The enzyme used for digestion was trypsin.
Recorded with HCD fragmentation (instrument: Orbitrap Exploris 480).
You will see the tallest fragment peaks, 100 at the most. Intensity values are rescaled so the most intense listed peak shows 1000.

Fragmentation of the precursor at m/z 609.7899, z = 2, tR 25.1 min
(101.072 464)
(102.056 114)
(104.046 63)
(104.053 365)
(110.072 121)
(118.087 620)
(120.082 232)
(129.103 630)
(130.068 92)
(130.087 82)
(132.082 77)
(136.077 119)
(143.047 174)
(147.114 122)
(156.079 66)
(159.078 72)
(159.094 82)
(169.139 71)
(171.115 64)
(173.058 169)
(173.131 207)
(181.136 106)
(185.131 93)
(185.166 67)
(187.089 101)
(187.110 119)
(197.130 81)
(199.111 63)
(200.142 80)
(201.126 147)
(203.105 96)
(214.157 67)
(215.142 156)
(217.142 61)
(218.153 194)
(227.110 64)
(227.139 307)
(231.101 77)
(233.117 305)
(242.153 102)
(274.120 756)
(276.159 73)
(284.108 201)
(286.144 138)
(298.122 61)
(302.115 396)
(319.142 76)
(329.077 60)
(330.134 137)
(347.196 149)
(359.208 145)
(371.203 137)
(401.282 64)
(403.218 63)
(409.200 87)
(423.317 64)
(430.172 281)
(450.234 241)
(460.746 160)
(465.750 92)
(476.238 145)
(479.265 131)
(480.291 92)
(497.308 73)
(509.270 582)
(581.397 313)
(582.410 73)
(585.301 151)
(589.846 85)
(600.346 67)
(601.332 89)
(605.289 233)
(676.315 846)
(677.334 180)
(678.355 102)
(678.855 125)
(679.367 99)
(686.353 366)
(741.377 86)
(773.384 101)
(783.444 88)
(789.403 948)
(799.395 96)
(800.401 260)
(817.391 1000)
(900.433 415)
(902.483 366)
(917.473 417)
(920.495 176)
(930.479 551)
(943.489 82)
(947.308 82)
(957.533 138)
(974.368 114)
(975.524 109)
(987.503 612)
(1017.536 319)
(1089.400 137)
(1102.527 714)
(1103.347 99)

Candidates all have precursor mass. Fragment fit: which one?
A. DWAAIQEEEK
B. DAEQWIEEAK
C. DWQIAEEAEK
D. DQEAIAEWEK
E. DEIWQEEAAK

C, i.e. DWQIAEEAEK.

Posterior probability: 99%
Peak annotations: 101.07 Imm-Q; 102.06 Imm-E; 129.10 y1-H2O; 130.09 y1-NH3; 147.11 y1; 159.09 Imm-W; 274.12 a2; 276.16 y2; 284.11 b2-H2O; 302.12 b2; 330.13 int AEE; 347.20 y3; 430.17 b3; 450.23 y8-H2O²⁺; 476.24 y4; 605.29 y5; 676.32 y6; 789.40 y7; 900.43 y8-NH3; 917.47 y8